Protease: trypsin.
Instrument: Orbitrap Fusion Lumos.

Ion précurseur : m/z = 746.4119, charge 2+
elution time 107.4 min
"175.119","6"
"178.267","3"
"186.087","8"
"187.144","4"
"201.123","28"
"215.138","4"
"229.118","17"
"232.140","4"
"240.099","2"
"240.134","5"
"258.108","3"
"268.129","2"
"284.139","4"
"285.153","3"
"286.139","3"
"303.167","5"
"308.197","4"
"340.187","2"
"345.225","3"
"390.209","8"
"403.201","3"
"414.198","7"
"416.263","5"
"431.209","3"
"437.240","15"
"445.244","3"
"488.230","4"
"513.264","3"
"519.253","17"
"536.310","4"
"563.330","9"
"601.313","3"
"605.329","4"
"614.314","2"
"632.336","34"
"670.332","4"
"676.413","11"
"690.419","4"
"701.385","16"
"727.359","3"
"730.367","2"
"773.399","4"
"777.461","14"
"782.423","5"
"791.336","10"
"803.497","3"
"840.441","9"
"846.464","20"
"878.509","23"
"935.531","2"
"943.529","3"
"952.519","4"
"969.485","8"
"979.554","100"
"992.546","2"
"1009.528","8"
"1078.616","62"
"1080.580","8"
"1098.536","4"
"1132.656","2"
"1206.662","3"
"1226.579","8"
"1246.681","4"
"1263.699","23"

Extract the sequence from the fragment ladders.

Since the precursor at m/z 746.4119 has charge 2+, its neutral mass is 1490.809 Da.

y ions, from the C-terminus, starting at water plus a proton (19.018):
y1 175.119: +156.101 = R
y2 232.140: +57.021 = G
y3 345.225: +113.085 = L/I
y4 416.263: +71.038 = A
y5 563.330: +147.067 = F
y6 676.413: +113.083 = L/I
y7 777.461: +101.048 = T
y8 878.509: +101.048 = T
y9 979.554: +101.045 = T
y10 1078.616: +99.062 = V
y12 1263.699: +185.083 = a gap (could be A + N, or G + Q, in either order)
Between the last y ion and the whole peptide (MH+): 228.12 = a gap (could be D + L/I, or E + V, in either order)

Beginning at a proton (1.007), read the b ions from the N-terminus:
b2 229.118: +228.111 = a gap (could be D + L/I, or E + V, or M + P, in either order)
b3 286.139: +57.021 = G
b4 414.198: +128.059 = Q
b5 513.264: +99.066 = V
b6 614.314: +101.050 = T

These singly charged ions give only part of the sequence: [228.111 Da]GQVTTTLFALGR. Leu and Ile weigh the same, so both are written L.

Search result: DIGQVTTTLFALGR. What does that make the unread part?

DI accounts for the 228.111 gap (calc. 228.111).
Total: 1490.809 Da calculated, 1490.809 Da from the precursor.

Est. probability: 99%
Identified fragments: y_1+ at 175.119, internal-GQ at 186.087, internal-TL-CO at 187.144, a_2+ at 201.123, internal-TL at 215.138, b_2+ at 229.118, y_2+ at 232.140, b_3-H2O+ at 268.129, internal-GQV at 285.153, b_3+ at 286.139, y_3+ at 345.225, b_4+ at 414.198, y_4+ at 416.263, b_5+ at 513.264, y_5+ at 563.330, b_6+ at 614.314, y_6+ at 676.413, y_7+ at 777.461, y_8+ at 878.509, y_9+ at 979.554, y_10+ at 1078.616, y_12-NH3+ at 1246.681, y_12+ at 1263.699